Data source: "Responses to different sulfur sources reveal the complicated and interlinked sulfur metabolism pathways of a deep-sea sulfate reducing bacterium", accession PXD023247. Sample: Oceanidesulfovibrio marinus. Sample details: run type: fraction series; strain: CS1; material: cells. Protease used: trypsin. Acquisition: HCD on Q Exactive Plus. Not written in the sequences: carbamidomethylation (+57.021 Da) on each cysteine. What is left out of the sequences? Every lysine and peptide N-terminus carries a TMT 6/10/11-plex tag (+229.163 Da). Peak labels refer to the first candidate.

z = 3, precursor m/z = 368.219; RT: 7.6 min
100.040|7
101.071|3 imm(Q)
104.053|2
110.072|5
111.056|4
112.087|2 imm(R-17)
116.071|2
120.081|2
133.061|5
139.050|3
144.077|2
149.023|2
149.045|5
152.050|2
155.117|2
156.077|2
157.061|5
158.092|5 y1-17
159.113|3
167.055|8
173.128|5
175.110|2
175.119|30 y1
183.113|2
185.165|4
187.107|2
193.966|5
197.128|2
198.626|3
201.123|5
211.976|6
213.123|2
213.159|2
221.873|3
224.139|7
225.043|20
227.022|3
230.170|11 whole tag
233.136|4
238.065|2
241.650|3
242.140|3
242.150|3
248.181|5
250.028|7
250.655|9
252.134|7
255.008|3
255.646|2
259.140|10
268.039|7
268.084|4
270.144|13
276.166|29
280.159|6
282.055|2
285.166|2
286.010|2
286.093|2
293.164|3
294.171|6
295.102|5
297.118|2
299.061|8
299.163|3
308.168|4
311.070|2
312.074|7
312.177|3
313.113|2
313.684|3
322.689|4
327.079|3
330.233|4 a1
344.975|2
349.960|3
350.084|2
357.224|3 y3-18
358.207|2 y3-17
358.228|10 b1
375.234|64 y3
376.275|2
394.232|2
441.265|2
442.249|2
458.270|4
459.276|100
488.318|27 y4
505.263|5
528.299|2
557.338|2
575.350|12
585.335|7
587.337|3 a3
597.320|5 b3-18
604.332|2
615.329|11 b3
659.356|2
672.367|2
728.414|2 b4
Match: QQEISIR [0.85]
Intensity explained: 29%
Backbone bonds with an ion: 4 of 6
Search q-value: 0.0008
Protein's organism: Oceanidesulfovibrio marinus
Observed mass: 1101.635 Da
Order taken from the database: Q2-E3, S5-I6